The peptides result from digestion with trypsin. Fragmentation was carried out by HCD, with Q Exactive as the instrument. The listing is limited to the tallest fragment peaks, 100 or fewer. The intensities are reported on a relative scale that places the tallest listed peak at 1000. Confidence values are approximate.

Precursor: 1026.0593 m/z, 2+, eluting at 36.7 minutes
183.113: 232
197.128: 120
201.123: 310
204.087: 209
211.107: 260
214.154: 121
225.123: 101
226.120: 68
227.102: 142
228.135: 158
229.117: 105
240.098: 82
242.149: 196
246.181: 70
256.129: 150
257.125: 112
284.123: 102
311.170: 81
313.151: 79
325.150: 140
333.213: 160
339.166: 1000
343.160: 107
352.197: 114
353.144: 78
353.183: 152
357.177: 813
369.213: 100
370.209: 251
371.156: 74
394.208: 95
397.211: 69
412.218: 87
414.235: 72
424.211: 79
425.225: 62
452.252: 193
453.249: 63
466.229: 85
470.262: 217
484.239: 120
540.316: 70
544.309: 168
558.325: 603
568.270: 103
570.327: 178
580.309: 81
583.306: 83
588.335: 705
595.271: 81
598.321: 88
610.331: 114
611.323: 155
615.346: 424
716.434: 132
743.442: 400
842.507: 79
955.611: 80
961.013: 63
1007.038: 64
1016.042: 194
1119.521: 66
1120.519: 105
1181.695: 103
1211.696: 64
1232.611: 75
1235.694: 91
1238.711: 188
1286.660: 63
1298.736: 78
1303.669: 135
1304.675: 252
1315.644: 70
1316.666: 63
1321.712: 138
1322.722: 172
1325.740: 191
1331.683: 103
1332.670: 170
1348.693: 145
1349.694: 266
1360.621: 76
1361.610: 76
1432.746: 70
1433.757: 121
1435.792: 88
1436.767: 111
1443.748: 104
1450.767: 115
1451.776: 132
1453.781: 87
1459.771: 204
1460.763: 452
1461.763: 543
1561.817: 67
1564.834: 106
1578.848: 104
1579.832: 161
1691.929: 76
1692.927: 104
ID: EVQLQQSGPELVK[Carbamidomethyl]PGASVK
Reliability: more likely than not, 75%
Other candidates: none found
Precursor neutral mass: 2050.104 Da
Explained peaks: 339.17 b3-H2O, 357.18 b3, 558.33 y6, 743.44 y7, 201.12 a2, 211.11 b2-H2O, 370.21 int(QLQ), 470.26 b4, 452.25 b4-H2O, 1325.74 y13, 1238.71 y12, 570.33 a5, 333.21 y3, 1436.77 y14-NH3, 1564.83 y15-NH3, 229.12 b2, 1181.70 y11, 284.12 int(GPE), 1435.79 y14-H2O, 598.32 b5, 412.22 int(PGASV), 580.31 b5-H2O, 842.51 y8, 313.15 int(PGAS), 371.16 int(SGPE), 540.32 y6-H2O, 246.18 y2, 397.21 int(GPEL), 226.12 int(PGA)